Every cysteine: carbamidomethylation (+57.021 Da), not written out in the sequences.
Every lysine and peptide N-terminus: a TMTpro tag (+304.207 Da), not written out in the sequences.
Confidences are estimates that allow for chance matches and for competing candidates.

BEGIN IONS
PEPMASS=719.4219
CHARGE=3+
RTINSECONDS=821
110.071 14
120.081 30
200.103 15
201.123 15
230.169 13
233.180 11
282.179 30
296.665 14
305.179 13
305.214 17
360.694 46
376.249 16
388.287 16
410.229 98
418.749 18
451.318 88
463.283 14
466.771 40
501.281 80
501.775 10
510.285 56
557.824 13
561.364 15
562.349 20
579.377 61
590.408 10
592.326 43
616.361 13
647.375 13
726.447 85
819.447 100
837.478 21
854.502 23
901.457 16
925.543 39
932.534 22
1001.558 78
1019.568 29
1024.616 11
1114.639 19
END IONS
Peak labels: 451.318 y1 +K; 579.377 y2 +Q; 726.447 y3 +F; 854.502 y4 +Q; 925.543 y5 +A; 1024.616 y6 +V; 376.249 b1 +A; 463.283 b2 +S; 592.326 b3 +E; 819.447 b5 +QV; 932.534 b6 +L; 1019.568 b7 +S; 561.364 y2-H2O; 562.349 y2-NH3; 837.478 y4-NH3; 1001.558 b7-H2O; 1114.639 b8-H2O; 200.103 internal AQ; 201.123 internal LS; 120.081 F immonium; 305.214 intact tag
Proposed sequence: ASEQVLSLVAQFQK - confident, 99%
Mods: only the fixed ones; Theoretical neutral mass: 2155.2498 Da; Bond coverage: 12 of 13; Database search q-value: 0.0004; Source protein: Malonyl-CoA decarboxylase, mitochondrial (MLYCD, O95822); Position in protein: 476-489; Protein's organism: Homo sapiens; Precursor neutral mass: 2155.244 Da

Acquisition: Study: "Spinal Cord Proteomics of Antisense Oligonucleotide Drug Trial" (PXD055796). The biological material was derived from Homo sapiens. Proteins were proteolysed with trypsin. Fragmentation was carried out by HCD, with Orbitrap Astral as the instrument.